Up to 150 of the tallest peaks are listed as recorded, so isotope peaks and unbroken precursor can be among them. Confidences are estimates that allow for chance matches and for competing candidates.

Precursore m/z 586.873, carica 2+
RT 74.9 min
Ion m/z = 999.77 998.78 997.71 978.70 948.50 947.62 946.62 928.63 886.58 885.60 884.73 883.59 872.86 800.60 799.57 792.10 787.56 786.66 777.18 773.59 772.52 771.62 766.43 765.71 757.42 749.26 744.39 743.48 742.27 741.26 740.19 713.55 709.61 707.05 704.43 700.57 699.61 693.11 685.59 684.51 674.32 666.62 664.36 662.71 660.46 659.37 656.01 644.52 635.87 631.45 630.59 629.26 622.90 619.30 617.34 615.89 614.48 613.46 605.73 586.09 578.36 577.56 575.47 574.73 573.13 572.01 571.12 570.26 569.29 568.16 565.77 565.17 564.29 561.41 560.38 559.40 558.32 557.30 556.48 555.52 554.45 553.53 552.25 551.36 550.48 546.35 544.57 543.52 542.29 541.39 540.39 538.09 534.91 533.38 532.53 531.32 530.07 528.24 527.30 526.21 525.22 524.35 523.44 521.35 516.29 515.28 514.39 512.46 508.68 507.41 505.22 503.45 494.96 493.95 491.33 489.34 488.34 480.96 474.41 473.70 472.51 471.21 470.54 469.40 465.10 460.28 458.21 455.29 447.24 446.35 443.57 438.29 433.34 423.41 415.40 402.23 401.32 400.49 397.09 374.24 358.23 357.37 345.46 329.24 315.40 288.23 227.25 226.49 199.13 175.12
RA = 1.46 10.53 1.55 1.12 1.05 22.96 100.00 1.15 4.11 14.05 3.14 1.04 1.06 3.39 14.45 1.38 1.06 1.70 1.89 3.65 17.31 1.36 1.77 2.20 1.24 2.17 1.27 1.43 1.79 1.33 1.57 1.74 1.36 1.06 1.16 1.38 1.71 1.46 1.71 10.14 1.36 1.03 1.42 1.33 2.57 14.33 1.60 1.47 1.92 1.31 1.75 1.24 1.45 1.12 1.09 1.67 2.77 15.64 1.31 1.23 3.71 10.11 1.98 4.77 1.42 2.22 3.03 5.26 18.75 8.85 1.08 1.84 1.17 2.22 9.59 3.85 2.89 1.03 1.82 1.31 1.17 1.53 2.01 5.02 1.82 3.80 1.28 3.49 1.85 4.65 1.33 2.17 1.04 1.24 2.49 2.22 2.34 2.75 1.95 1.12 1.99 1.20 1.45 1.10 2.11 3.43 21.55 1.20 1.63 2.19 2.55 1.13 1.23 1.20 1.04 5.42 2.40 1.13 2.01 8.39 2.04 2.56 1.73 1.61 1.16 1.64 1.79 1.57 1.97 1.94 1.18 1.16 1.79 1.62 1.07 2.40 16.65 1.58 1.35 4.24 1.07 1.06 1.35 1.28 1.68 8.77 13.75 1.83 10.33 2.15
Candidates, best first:
1. IIFDAVLLLR (confidence 0.99)
Intensity explained: 59% | Bonds covered: 8 of 9 | Stretches of unproven order: none
Peak labels:
175.12 y(1)
288.23 y(2)
401.32 y(3)
514.39 y(4)
613.46 y(5)
684.51 y(6)
799.57 y(7)
946.62 y(8)
473.70 y(8)^2
227.25 b(2)
374.24 b(3)
489.34 b(4)
560.38 b(5)
659.37 b(6)
772.52 b(7)
885.60 b(8)
998.78 b(9)
471.21 b(4)-H2O
199.13 a(2)
402.23 y(3) iso1
515.28 y(4) iso1
561.41 b(5) iso1
614.48 y(5) iso1
660.46 b(6) iso1
685.59 y(6) iso1
773.59 b(7) iso1
800.60 y(7) iso1
886.58 b(8) iso1
947.62 y(8) iso1
999.77 b(9) iso1

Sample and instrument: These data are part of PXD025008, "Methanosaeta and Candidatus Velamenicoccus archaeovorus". Differential ultracentrifugation (10 000 S and 100 S), protein extraction, SDS-PAGE with 10 slices per lane, in-gel trypsin digestion, C18 ZipTip cleanup, Easy-nLC II nano-HPLC with LTQ Orbitrap Velos MS/MS. Sample conditions: run type: fraction series; organism: Methanosaeta and Candidatus Velamenicoccus archaeovorus (enrichment culture); material: cells; medium: methanogenic medium with limonene as carbon source; fraction: gel slice 01. Enzyme: trypsin. The fragmentation method was CID, and the measurements were made on LTQ Orbitrap Velos. Fragment m/z values are accurate only to about 0.5.